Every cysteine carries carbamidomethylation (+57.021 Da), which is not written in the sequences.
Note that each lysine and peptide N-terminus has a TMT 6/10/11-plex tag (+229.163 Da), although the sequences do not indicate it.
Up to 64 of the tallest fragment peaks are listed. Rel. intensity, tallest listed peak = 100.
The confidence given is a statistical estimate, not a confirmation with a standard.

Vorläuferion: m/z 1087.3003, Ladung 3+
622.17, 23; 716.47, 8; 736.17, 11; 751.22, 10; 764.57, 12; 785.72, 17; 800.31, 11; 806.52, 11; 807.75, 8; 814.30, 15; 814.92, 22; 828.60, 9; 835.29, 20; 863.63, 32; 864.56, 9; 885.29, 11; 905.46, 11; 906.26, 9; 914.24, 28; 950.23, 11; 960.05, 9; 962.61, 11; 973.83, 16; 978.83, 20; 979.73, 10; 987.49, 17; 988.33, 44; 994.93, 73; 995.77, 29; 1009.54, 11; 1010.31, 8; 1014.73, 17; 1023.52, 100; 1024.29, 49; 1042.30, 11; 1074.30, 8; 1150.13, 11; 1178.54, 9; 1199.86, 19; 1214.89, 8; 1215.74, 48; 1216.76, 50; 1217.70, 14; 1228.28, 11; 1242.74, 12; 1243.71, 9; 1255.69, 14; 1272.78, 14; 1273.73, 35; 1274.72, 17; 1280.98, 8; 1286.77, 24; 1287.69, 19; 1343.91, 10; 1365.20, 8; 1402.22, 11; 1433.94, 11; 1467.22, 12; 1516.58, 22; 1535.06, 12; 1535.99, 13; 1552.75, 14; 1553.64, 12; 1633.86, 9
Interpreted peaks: nothing assigned
Best match: none found
Neutral mass: 3258.879 Da

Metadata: Species sampled: Homo sapiens. The digesting enzyme was trypsin. Fragment spectra were generated by CID and measured on Orbitrap Fusion. The fragment scans are low resolution (about ±0.5 m/z).